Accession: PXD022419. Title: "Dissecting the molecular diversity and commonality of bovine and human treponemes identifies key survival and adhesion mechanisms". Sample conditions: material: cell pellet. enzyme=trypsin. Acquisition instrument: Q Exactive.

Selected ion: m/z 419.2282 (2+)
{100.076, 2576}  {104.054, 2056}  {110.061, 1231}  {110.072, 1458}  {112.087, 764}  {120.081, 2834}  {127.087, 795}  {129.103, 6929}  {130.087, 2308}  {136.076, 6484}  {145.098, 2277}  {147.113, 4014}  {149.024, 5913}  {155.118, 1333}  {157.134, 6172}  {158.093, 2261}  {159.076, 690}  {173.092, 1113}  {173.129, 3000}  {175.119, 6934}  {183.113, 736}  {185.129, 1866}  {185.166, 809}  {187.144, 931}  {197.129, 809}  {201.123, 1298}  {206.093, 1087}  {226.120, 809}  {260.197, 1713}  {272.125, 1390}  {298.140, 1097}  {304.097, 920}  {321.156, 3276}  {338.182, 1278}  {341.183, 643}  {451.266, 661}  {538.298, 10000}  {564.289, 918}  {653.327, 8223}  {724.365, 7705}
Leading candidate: LADSLYR, 0.99
Formula: C37H60N10O12 | Calculated monoisotopic mass: 836.4392 Da | Error: +3.1 ppm | Intensity explained: 57% | Bond coverage: 6 of 6 | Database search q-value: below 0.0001 | Precursor neutral mass: 836.442 Da | Order not shown by the fragments: none
Fragment matches:
112.087: immonium R-NH3
136.076: immonium Y
157.134: a2
158.093: y1-NH3
173.129: int(SL-CO)
175.119: y1
183.113: int(SL-H2O)
185.129: b2
201.123: int(SL)
321.156: y2-NH3
338.182: y2
451.266: y3
538.298: y4
653.327: y5
724.365: y6